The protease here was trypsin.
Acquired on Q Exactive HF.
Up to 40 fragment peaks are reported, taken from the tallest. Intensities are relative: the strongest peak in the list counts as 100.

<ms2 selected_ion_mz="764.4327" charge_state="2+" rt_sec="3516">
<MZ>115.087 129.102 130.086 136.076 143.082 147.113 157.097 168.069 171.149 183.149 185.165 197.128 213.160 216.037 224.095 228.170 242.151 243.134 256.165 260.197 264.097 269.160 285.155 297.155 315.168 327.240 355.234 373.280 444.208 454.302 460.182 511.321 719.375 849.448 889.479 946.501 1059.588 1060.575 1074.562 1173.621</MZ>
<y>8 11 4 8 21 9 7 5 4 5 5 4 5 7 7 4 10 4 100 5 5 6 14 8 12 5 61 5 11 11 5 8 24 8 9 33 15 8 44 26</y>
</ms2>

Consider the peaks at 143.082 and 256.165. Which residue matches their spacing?
The spacing comes out at 113.083. That corresponds to leucine or isoleucine (L/I), residue mass 113.084.

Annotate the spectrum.
147.113 = y1 +K, 260.197 = y2 +L, 373.280 = y3 +L, 719.375 = y6 +GC(cam)E, 889.479 = y8 +GI, 946.501 = y9 +G, 1074.562 = y11 +GA, 1173.621 = y12 +V, 143.082 = b1 +(carb)-V, 256.165 = b2 +L, 355.234 = b3 +V, 454.302 = b4 +V, 511.321 = b5 +G, 129.102 = y1-H2O, 130.086 = y1-NH3, 115.087 = a1, 228.170 = a2, 327.240 = a3, 157.097 = int. VG, 185.165 = int. LV-CO, 213.160 = int. LV, 243.134 = int. EL, 285.155 = int. VGAG, 460.182 = int. IGC(cam)E

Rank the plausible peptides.
(carb)-VLVVGAGGIGC(cam)ELLK [probable, 90%]

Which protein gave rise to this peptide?
SUMO-activating enzyme subunit 2 (Uba2, Q9Z1F9), residues 20 to 34.

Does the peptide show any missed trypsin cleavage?
None were missed.

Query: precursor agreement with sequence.
Against the calculated m/z of 764.4318, the error is +1.2 ppm.